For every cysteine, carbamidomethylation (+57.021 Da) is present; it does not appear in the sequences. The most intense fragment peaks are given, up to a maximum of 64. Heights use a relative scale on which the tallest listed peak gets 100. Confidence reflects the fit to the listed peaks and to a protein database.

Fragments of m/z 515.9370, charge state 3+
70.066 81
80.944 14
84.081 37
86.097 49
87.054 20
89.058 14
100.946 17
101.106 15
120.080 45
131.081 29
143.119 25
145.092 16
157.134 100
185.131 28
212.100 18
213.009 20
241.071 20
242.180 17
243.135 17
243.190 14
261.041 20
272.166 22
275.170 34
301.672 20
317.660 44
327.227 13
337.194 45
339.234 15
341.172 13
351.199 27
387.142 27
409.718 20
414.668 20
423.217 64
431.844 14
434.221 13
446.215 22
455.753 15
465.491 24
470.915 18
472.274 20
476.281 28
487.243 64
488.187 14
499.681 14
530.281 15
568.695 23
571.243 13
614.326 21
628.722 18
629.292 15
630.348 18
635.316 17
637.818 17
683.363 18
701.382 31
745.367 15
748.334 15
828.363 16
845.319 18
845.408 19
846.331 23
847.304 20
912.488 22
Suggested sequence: SALKETAPNFPDQK (probable, 85%)
Mods: none; Chemical formula: C68H108N18O23; Calculated mass: 1544.7835 Da; Error: +3.7 ppm; Intensity explained: 42%; Backbone bonds with an ion: 6 of 13; Protein's organism: Haloferax mediterranei; Observed mass: 1544.789 Da; Stretches of unproven order: S1-L3, K4-T6, P8-N9, P11-D12, Q13-K14
What each peak is:
70.07	immonium P
84.08	immonium K-NH3
86.10	immonium L/I
87.05	immonium N
101.11	immonium K
120.08	immonium F
131.08	a2
275.17	y2
317.66	y5 2+
351.20	b7 2+
423.22	y7 2+
472.27	internal-LKET
487.24	y4
530.28	b10 2+
630.35	b6
637.82	y11 2+
683.36	b7-H2O
701.38	b7
845.41	y7
912.49	b9

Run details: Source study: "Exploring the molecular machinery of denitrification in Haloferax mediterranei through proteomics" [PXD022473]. The sample was prepared from Haloferax mediterranei ATCC 33500. Membrane pellet solubilised with Triton X-100, enriched by DEAE-Sepharose then Q-Sepharose; TCA precipitation, reduction, alkylation, trypsin in-solution digestion, C18 desalting; Agilent 1290 LC with AdvanceBio peptide mapping column, 6550 QTOF, positive ESI, Auto MS/MS top 20. Conditions of this sample: strain: R-4 (ATCC 33500); material: membrane fraction (detergent micelles); genotype: wild type; treatment: anaerobic with 50 mM nitrate (denitrifying); time: 6 days anaerobic incubation; medium: 20% salt water with 0.5% yeast extract; extract: Triton X-100 solubilised membrane proteins; method: reversed-phase peptide LC, positive ESI QTOF, Auto MS/MS. Peptides were produced with trypsin as the protease. MS2 fragmentation method: CID.